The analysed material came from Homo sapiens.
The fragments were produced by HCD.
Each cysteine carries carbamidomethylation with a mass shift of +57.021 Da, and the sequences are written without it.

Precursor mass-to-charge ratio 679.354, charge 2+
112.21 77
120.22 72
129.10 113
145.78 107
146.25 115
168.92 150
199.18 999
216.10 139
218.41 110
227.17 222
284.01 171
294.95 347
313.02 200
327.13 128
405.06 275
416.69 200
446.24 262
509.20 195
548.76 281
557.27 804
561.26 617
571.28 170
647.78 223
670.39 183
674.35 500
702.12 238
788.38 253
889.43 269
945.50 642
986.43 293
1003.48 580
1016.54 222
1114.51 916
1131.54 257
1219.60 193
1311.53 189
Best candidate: LIQNTNIDNGQK
Match confidence: 99%
Lower-ranked matches: none
PTMs: none | Explained intensity: 55% | Cleavages seen: 7 of 11 | Protein: Mediator of RNA polymerase II transcription subunit 29 (MED29, Q9NX70) | Position in protein: 82-93 | Precursor neutral mass: 1356.693 Da | Residues whose order the peaks leave open: N9-K12
Explained peaks: 446.24 = y_4 | 561.26 = y_5 | 674.35 = y_6 | 788.38 = y_7 | 889.43 = y_8 | 1003.48 = y_9 | 1131.54 = y_10 | 227.17 = b_2 | 129.10 = y_1-H2O | 1114.51 = y_10-NH3 | 557.27 = y_10-H2O 2+ | 199.18 = a_2 | 216.10 = internal NT